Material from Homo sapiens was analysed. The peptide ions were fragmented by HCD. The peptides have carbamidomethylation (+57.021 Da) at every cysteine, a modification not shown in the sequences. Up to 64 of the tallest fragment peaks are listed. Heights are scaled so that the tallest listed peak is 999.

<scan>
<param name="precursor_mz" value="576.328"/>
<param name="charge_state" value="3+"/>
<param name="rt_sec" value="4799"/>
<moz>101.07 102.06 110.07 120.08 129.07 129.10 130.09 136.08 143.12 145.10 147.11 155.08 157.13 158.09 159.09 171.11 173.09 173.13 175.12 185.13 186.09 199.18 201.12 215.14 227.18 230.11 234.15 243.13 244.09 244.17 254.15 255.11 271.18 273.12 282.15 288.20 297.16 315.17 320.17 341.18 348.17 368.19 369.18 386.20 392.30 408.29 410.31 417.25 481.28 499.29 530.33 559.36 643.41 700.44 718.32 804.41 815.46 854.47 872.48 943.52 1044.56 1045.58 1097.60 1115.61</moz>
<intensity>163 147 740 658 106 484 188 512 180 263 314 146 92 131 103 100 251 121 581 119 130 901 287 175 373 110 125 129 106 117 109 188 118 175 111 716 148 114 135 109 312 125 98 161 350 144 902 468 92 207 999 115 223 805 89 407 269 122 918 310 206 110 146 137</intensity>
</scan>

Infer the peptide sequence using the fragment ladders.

The precursor appears at m/z 576.328 with charge 3+; its neutral mass is 1725.962 Da.

The y series is read from the C-terminus and starts from water plus a proton (19.018):
y1 175.12: +156.10 = R
y2 288.20: +113.08 = L/I
y3 417.25: +129.05 = E
y4 530.33: +113.08 = L/I
y5 643.41: +113.08 = L/I
y6 700.44: +57.03 = G
y7 815.46: +115.02 = D
y8 872.48: +57.02 = G
y9 943.52: +71.04 = A
y10 1044.56: +101.04 = T
y11 1115.61: +71.05 = A
Difference between MH+ and the last y ion: 611.36 = a stretch that the mass alone does not identify

Take a proton (1.007) as the start and read the b series from the N-terminus:
b2 227.18: +226.17 = perhaps L/I + L/I
b 499.29: +272.11 = a stretch that the mass alone does not identify

From b 499.29, y 1115.61 and the neutral mass: 113.08 = L/I

Sequence with mass gaps: [226.17][272.11]LATAGDGLLELR. L = Leu or Ile.

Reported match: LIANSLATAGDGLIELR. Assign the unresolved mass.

The gap of 226.17 is LI, calculated 226.168.
The gap of 272.11 is ANS, calculated 272.112.
Whole peptide: calculated 1725.962 Da, measured 1725.962.

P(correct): 0.99
Peak identities: 101.07: internal AG-CO; 102.06: immonium E; 129.07: internal AG; 143.12: internal GL-CO; 145.10: internal AT-CO; 155.08: internal AT-H2O; 157.13: internal IA-CO; 158.09: y1-NH3; 171.11: internal GL; 173.09: internal AT; 173.13: internal SL-CO; 175.12: y1; 185.13: internal IA; 186.09: internal AN; 199.18: a2; 201.12: internal SL; 215.14: internal IE-CO; 227.18: b2; 230.11: internal TAG; 243.13: internal IE; 244.09: internal AGD; 255.11: internal ANS-H2O; 271.18: y2-NH3; 273.12: internal ANS; 288.20: y2; 297.16: internal NSL-H2O; 315.17: internal NSL; 386.20: internal IANS; 417.25: y3; 481.28: b5-H2O; 499.29: b5; 530.33: y4; 643.41: y5; 700.44: y6; 815.46: y7; 854.47: y8-H2O; 872.48: y8; 943.52: y9; 1044.56: y10; 1097.60: y11-H2O; 1115.61: y11